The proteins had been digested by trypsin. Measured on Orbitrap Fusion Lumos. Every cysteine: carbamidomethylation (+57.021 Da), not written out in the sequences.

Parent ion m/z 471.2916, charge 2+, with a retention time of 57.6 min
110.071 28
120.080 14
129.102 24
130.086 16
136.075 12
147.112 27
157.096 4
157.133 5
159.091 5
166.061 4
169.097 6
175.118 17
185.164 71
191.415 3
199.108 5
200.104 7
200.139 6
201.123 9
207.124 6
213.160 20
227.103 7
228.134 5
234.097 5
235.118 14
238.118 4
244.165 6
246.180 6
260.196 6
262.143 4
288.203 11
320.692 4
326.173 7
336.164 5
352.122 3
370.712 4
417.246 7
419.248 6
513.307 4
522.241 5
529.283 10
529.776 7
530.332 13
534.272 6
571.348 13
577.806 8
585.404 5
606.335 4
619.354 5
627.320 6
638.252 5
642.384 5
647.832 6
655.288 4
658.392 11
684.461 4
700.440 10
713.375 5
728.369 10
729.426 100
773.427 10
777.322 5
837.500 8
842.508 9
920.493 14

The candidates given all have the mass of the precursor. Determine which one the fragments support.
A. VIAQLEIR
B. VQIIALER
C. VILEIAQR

VIAQLEIR, candidate A.

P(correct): 99%
Peak identities:
  175.118 y1
  288.203 y2
  417.246 y3
  530.332 y4
  658.392 y5
  729.426 y6
  842.508 y7
  213.160 b2
  513.307 y4-NH3
  320.692 y5-H2O++
  185.164 a2
Apparently also in the isolation window: VGTPHFMAPEVVK, 3+, precursor 471.25. Ions: y1 147.112, b2 157.096, y2 246.180, y5 571.348, y6 642.384, y7 773.427, y8 920.493